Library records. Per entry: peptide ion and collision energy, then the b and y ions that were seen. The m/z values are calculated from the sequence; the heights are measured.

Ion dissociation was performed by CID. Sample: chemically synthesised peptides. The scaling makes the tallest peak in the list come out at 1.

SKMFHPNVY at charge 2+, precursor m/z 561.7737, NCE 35
1035.508=0.001 = y8
941.466=0.093 = b8
907.413=0.347 = y7
842.398=0.085 = b7
776.373=0.118 = y6
728.355=0.021 = b6
631.302=0.883 = b5
629.304=0.142 = y5
518.258=0.019 = y8^2+
494.243=0.122 = b4
492.245=0.620 = y4
471.237=1.000 = b8^2+
454.210=0.044 = y7^2+
395.193=0.010 = y3
388.690=0.006 = y6^2+
347.175=0.049 = b3
316.155=0.001 = b5^2+
315.156=0.001 = y5^2+
281.150=0.038 = y2
216.134=0.082 = b2
182.081=0.034 = y1

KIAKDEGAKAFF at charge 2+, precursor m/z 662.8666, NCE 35
1196.631=0.096 = y11
1159.647=0.014 = b11
1083.547=0.258 = y10
1012.579=0.273 = b10
1012.510=0.273 = y9
941.541=0.300 = b9
884.415=0.273 = y8
813.446=0.237 = b8
769.388=0.170 = y7
742.409=0.032 = b7
685.388=0.096 = b6
640.345=0.147 = y6
598.819=0.308 = y11^2+
583.324=0.022 = y5
580.327=1.000 = b11^2+
556.345=0.101 = b5
542.277=0.102 = y10^2+
512.287=0.093 = y4
506.793=0.389 = b10^2+
506.759=0.389 = y9^2+
471.274=0.182 = b9^2+
442.711=0.036 = y8^2+
441.318=0.101 = b4
407.227=0.005 = b8^2+
385.198=0.008 = y7^2+
384.192=0.018 = y3
343.198=0.002 = b6^2+
313.223=0.189 = b3
313.155=0.189 = y2
242.186=0.031 = b2

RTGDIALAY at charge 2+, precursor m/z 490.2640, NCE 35
823.420=0.001 = y8
798.447=0.821 = b8
727.410=0.656 = b7
722.372=0.001 = y7
665.350=0.001 = y6
614.326=0.118 = b6
550.324=0.004 = y5
543.289=0.036 = b5
437.239=0.025 = y4
430.204=0.005 = b4
399.727=1.000 = b8^2+
366.202=0.054 = y3
364.208=0.150 = b7^2+
315.178=0.001 = b3
307.666=0.006 = b6^2+
272.148=0.001 = b5^2+
258.156=0.001 = b2
253.118=0.343 = y2
182.081=0.406 = y1

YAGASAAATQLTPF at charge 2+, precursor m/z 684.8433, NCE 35
1205.616=0.008 = y13
1203.600=0.025 = b13
1134.579=0.003 = y12
1106.548=1.000 = b12
1077.557=0.003 = y11
1006.520=0.070 = y10
1005.500=0.182 = b11
919.488=0.007 = y9
892.416=0.045 = b10
848.451=0.037 = y8
777.414=0.060 = y7
764.357=0.087 = b9
706.377=0.099 = y6
663.310=0.191 = b8
605.329=0.119 = y5
592.273=0.114 = b7
521.235=0.051 = b6
477.271=0.017 = y4
450.198=0.014 = b5
364.187=0.108 = y3
363.166=0.003 = b4
292.129=0.007 = b3
263.139=0.607 = y2
235.108=0.009 = b2

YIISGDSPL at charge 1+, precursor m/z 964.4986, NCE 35
833.404=0.233 = b8
801.435=0.003 = y8
736.351=1.000 = b7
688.351=0.374 = y7
649.319=0.271 = b6
575.267=0.285 = y6
534.292=0.054 = b5
488.235=0.062 = y5
477.271=0.075 = b4
431.214=0.025 = y4
390.239=0.026 = b3
316.187=0.034 = y3
277.155=0.004 = b2

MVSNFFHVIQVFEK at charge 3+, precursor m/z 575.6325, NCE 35
1302.666=0.001 = b11
1293.699=0.001 = y10
1203.598=0.001 = b10
1146.631=0.003 = y9
1075.539=0.001 = b9
999.562=0.004 = y8
962.455=0.003 = b8
863.387=0.010 = b7
862.503=0.024 = y7
797.425=0.356 = y13^2+
789.892=0.013 = b13^2+
763.435=0.031 = y6
747.891=1.000 = y12^2+
726.328=0.003 = b6
725.371=0.005 = b12^2+
704.375=0.026 = y11^2+
651.837=0.008 = b11^2+
650.351=0.020 = y5
647.353=0.025 = y10^2+
602.303=0.005 = b10^2+
573.819=0.001 = y9^2+
538.273=0.010 = b9^2+
522.292=0.011 = y4
500.285=0.016 = y8^2+
481.731=0.009 = b8^2+
432.197=0.012 = b7^2+
432.191=0.012 = b4
431.755=0.008 = y7^2+
423.224=0.019 = y3
382.221=0.002 = y6^2+
325.679=0.002 = y5^2+
318.148=0.008 = b3
276.155=0.010 = y2
231.116=0.087 = b2
212.116=0.002 = y3^2+

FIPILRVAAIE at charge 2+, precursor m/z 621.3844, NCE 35
1094.708=0.018 = b10
1094.693=0.018 = y10
981.624=0.343 = b9
981.609=0.343 = y9
910.587=0.142 = b8
884.556=0.007 = y8
839.550=0.013 = b7
771.472=0.026 = y7
740.482=0.013 = b6
658.388=0.020 = y6
584.381=0.014 = b5
547.858=0.160 = b10^2+
547.850=0.160 = y10^2+
502.287=0.008 = y5
491.316=1.000 = b9^2+
491.308=1.000 = y9^2+
471.297=0.005 = b4
455.797=0.003 = b8^2+
420.279=0.001 = b7^2+
403.219=0.004 = y4
386.240=0.001 = y7^2+
358.213=0.003 = b3
332.182=0.048 = y3
261.160=0.085 = b2
261.145=0.085 = y2

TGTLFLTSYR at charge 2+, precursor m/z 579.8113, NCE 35
1057.568=0.007 = y9
1000.546=0.074 = y8
984.504=0.018 = b9
899.499=0.240 = y7
821.440=0.042 = b8
786.414=1.000 = y6
734.408=0.134 = b7
639.346=0.850 = y5
633.361=0.260 = b6
529.287=0.012 = y9^2+
526.262=0.736 = y4
520.277=0.289 = b5
500.777=0.112 = y8^2+
450.253=0.015 = y7^2+
425.214=0.377 = y3
393.711=0.007 = y6^2+
373.208=0.136 = b4
338.182=0.146 = y2
320.177=0.020 = y5^2+
260.124=0.148 = b3
175.119=0.014 = y1

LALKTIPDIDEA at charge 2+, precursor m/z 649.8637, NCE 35
1209.672=0.002 = b11
1185.636=0.003 = y11
1114.599=0.047 = y10
1080.630=0.188 = b10
1001.515=0.037 = y9
965.603=0.385 = b9
873.420=0.040 = y8
852.519=0.088 = b8
772.372=0.035 = y7
737.492=0.048 = b7
659.288=0.772 = y6
640.439=1.000 = b6
605.340=0.778 = b11^2+
593.322=0.009 = y11^2+
562.235=0.026 = y5
557.803=0.045 = y10^2+
540.819=0.231 = b10^2+
527.355=0.071 = b5
501.261=0.002 = y9^2+
483.305=0.039 = b9^2+
447.209=0.026 = y4
426.763=0.030 = b8^2+
426.307=0.030 = b4
369.250=0.001 = b7^2+
334.124=0.086 = y3
298.213=0.023 = b3
219.098=0.019 = y2
185.128=0.005 = b2

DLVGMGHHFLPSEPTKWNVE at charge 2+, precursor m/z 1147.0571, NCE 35
1965.928=0.011 = y17
1932.943=0.001 = b17
1908.906=0.002 = y16
1777.866=0.025 = y15
1746.863=0.077 = b16
1720.844=0.016 = y14
1618.768=0.024 = b15
1583.785=0.124 = y13
1517.721=0.007 = b14
1446.726=0.094 = y12
1420.668=0.424 = b13
1299.658=0.144 = y11
1291.625=0.038 = b12
1204.593=0.029 = b11
1186.574=0.598 = y10
1107.540=1.000 = b10
1089.544=0.477 = y19^2+
1089.521=0.477 = y9
1033.002=0.106 = y18^2+
1023.996=0.410 = b18^2+
1002.489=0.035 = y8
994.456=0.359 = b9
966.975=0.154 = b17^2+
954.957=0.016 = y16^2+
873.446=0.323 = y7
860.926=0.038 = y14^2+
847.388=0.154 = b8
809.888=0.034 = b15^2+
792.396=0.014 = y13^2+
776.394=0.012 = y6
759.364=0.008 = b14^2+
710.329=0.120 = b7
675.346=0.055 = y5
650.333=0.004 = y11^2+
646.316=0.003 = b12^2+
602.800=0.002 = b11^2+
573.270=0.006 = b6
554.274=0.002 = b10^2+
547.251=0.027 = y4
516.249=0.006 = b5
385.208=0.005 = b4
361.172=0.003 = y3
328.187=0.002 = b3

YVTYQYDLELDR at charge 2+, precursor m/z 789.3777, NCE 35
1414.685=0.008 = y11
1403.637=0.041 = b11
1315.616=0.959 = y10
1288.610=0.069 = b10
1214.569=0.447 = y9
1175.526=0.129 = b9
1051.505=0.730 = y8
1046.483=0.125 = b8
933.399=0.088 = b7
923.447=1.000 = y7
818.372=0.115 = b6
760.384=0.422 = y6
707.846=0.035 = y11^2+
658.312=0.477 = y10^2+
655.309=0.224 = b5
645.357=0.182 = y5
607.788=0.028 = y9^2+
532.273=0.264 = y4
527.250=0.047 = b4
526.256=0.072 = y8^2+
462.227=0.016 = y7^2+
403.230=0.154 = y3
364.187=0.145 = b3
290.146=0.059 = y2
263.139=0.128 = b2

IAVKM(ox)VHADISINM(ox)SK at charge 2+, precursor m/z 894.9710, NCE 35
1642.829=0.012 = b15
1555.797=0.027 = b14
1505.745=0.040 = y13
1408.762=0.118 = b13
1377.650=0.329 = y12
1294.719=0.344 = b12
1230.615=0.516 = y11
1181.635=0.109 = b11
1131.546=0.751 = y10
1094.603=0.637 = b10
994.487=0.660 = y9
981.519=0.687 = b9
923.450=0.435 = y8
866.492=0.617 = b8
838.429=0.172 = y15^2+
821.918=0.578 = b15^2+
808.423=1.000 = y7
802.910=0.553 = y14^2+
795.455=0.659 = b7
778.402=0.289 = b14^2+
753.376=0.571 = y13^2+
695.339=0.773 = y6
689.329=0.259 = y12^2+
658.396=0.434 = b6
615.811=0.091 = y11^2+
608.307=0.180 = y5
591.321=0.060 = b11^2+
566.277=0.082 = y10^2+
559.327=0.180 = b5
547.805=0.057 = b10^2+
495.223=0.442 = y4
491.263=0.031 = b9^2+
462.229=0.031 = y8^2+
412.292=0.091 = b4
381.180=0.067 = y3
284.197=0.022 = b3

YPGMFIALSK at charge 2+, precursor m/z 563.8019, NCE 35
980.491=0.009 = b9
963.533=0.107 = y9
893.459=0.042 = b8
866.480=0.406 = y8
809.459=0.051 = y7
780.375=0.022 = b7
709.338=0.028 = b6
678.419=0.229 = y6
596.254=0.024 = b5
531.350=0.050 = y5
482.270=1.000 = y9^2+
449.185=0.058 = b4
433.744=0.018 = y8^2+
418.266=0.048 = y4
405.233=0.006 = y7^2+
347.229=0.025 = y3
339.713=0.004 = y6^2+
318.145=0.034 = b3
266.179=0.001 = y5^2+
261.123=0.071 = b2
234.145=0.044 = y2